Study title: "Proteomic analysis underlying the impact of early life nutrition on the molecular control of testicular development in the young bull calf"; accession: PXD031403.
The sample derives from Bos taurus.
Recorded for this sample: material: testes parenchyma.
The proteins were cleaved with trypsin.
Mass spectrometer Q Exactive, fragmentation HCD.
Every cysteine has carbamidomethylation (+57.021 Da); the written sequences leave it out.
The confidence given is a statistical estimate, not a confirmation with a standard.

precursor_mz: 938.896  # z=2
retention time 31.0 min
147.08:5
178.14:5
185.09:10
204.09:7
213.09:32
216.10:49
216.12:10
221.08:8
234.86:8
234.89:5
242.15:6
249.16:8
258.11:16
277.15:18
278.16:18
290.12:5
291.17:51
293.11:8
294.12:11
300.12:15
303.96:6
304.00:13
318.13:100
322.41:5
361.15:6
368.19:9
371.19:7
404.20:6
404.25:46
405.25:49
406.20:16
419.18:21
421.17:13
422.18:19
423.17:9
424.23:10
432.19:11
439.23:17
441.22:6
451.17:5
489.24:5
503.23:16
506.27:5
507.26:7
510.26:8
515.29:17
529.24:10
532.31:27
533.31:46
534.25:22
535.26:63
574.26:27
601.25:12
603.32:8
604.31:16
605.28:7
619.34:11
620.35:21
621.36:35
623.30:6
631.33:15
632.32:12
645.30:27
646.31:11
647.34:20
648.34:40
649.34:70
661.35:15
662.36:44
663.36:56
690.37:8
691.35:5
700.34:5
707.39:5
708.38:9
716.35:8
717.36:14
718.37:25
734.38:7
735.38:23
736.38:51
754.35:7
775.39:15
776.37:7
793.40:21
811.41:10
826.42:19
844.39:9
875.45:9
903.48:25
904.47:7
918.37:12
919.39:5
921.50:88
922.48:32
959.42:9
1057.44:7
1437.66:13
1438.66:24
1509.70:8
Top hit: AAAM(+15.99)AAAAAQDPADSETPDS
Match confidence: 90%
Mods: oxidation on M4
Calculated monoisotopic mass: 1875.7793 Da
Observed mass: 1875.777 Da
Marked peaks:
221.08 → y2
300.12 → y3-H2O
318.13 → y3
361.15 → b4
368.19 → b5-CH4SO
419.18 → y4
432.19 → b5
439.23 → b6-CH4SO
503.23 → b6
574.26 → b7
645.30 → b8
844.39 → b10
918.37 → y9
959.42 → b11